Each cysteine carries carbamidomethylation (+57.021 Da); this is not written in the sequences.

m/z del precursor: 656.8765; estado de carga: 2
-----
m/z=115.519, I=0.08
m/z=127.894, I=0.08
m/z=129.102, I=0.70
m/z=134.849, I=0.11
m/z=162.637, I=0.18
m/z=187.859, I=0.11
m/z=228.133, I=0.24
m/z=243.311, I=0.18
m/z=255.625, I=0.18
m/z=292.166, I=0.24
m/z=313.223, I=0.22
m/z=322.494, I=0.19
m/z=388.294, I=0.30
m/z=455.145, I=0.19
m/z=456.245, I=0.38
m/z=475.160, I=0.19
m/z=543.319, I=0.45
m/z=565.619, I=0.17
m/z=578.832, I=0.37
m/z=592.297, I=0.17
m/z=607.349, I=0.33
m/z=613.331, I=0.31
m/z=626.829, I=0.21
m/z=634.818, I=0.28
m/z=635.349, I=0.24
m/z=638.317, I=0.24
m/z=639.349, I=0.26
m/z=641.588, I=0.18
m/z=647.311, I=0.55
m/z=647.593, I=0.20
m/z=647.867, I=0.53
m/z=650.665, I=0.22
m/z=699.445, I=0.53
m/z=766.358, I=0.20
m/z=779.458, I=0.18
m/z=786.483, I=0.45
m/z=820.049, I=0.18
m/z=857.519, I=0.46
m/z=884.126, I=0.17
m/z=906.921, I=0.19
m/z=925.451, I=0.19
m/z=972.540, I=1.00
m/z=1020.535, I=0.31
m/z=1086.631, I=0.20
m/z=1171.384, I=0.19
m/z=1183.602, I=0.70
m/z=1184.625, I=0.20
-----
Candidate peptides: {"VGALDASPVDLKK": 0.99}
Modifications: none
Calculated monoisotopic mass: 1311.7398 Da
Cleavages seen: 8 of 12
Observed mass: 1311.738 Da
Annotation: y9+ (972.540), a2+ (129.102), precursor-H2O++ (647.867), y6+ (699.445), y8+ (857.519), y7+ (786.483), y10++ (543.319), b5+ (456.245), y11++ (578.832), y12++ (607.349), b11-H2O+ (1020.535), y3+ (388.294), b3+ (228.133), b10+ (925.451)

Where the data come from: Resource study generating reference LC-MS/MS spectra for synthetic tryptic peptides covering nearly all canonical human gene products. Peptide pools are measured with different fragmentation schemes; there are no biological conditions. Sample conditions: run type: standard. The fragmentation method was HCD. Source: synthetic peptides.